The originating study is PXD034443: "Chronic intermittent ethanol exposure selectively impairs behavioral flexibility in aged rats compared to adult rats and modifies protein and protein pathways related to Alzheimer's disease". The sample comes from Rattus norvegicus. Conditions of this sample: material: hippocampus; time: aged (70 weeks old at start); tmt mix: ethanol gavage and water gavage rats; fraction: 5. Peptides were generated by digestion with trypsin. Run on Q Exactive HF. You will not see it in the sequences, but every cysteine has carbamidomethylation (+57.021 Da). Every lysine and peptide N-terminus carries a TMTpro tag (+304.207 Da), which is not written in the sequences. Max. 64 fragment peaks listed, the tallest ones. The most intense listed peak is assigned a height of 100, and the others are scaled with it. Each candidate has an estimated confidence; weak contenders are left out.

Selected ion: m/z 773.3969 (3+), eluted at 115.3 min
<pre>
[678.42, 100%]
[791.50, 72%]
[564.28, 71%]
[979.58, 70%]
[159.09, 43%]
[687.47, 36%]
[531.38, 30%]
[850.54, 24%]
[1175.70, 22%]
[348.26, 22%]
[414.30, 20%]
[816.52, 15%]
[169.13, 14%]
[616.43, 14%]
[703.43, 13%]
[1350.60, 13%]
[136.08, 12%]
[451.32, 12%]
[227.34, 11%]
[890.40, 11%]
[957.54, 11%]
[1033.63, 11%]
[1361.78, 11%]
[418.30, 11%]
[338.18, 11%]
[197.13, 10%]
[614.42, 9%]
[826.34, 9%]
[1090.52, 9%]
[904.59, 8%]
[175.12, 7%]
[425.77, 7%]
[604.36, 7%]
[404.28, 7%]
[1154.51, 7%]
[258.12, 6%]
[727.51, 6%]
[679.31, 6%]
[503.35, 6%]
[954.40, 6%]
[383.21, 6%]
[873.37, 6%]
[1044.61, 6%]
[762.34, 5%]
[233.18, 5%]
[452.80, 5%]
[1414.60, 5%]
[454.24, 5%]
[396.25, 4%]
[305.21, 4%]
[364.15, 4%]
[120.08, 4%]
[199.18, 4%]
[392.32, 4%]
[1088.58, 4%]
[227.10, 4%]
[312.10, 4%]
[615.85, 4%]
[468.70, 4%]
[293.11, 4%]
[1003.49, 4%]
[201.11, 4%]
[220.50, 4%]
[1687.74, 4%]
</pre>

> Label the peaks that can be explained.
y1 (175.12) | y2 (338.18) | y4 (564.28) | y5 (679.31) | y6 (826.34) | y7 (954.40) | y9 (1154.51) | y11 (1414.60) | b1 (418.30) | b2 (531.38) | b3 (678.42) | b4 (791.50) | b5 (904.59) | b6 (1033.63) | y6-64 (762.34) | y7-64 (890.40) | y7-18^2 (468.70) | y8-64 (1003.49) | y9-64 (1090.52) | y11-64 (1350.60) | b3-64 (614.42) | b4-64 (727.51) | int. PE (227.10) | int. EY (293.11) | immonium Y (136.08) | cleaved tag (305.21)

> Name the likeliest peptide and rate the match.
LLM[Oxidation]LIEMSLQM[Oxidation]DPEYR
Assignment confidence: 99%

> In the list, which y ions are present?
y1, y2, y4, y5, y6, y7, y9 and y11.